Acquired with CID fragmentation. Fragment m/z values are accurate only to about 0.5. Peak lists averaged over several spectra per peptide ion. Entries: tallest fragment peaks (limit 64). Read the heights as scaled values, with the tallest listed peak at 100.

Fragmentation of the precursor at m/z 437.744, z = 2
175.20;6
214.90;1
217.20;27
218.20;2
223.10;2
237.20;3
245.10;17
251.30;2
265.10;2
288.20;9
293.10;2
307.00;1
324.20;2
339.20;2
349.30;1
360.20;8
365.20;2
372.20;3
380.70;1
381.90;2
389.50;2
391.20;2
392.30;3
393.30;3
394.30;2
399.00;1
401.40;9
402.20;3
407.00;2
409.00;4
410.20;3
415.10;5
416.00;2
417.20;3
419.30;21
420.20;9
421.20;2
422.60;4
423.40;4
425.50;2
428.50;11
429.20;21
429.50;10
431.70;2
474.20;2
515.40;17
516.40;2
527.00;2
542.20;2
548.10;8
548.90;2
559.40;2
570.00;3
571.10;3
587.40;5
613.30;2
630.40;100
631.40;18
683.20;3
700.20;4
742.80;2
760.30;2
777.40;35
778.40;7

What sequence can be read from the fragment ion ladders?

For the precursor at m/z 437.744 in charge state 2+, the neutral mass is 873.473 Da.

y ladder, starting at 19.018 for water plus a proton, read from the C-terminus:
y1 175.20: +156.18 = R
y2 288.20: +113.00 = L/I
y3 401.40: +113.20 = L/I
y4 515.40: +114.00 = N
y5 630.40: +115.00 = D
MH+ exceeds the last y ion by 244.08, corresponding to tentatively D + E, or F + P, or L/I + M, or M(+15.99) + P, order unknown

Series: b; read from: N-terminus; start: a proton (1.007):
b2 245.10: +244.09 = tentatively D + E, or F + P, or L/I + M, or M(+15.99) + P, order unknown
b3 360.20: +115.10 = D
b4 474.20: +114.00 = N
b5 587.40: +113.20 = L/I
MH+ - H2O - last b ion: 269.07 = tentatively L/I + R, order unknown

Combined: <244.09>DNLLR. These steps give only the mass of each gap. Each L may be isoleucine.

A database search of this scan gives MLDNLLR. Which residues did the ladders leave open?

244.09 Da is ML, whose residues add up to 244.125.
Whole peptide: calculated 873.474 Da, measured 873.473.

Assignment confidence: confident, 99%
Labelled peaks: 630.40 -> y5+ | 217.20 -> a2+ | 631.40 -> y5+ isotope | 245.10 -> b2+ | 515.40 -> y4+ | 288.20 -> y2+ | 401.40 -> y3+ | 360.20 -> b3+ | 175.20 -> y1+ | 587.40 -> b5+ | 402.20 -> y3+ isotope | 516.40 -> y4+ isotope | 474.20 -> b4+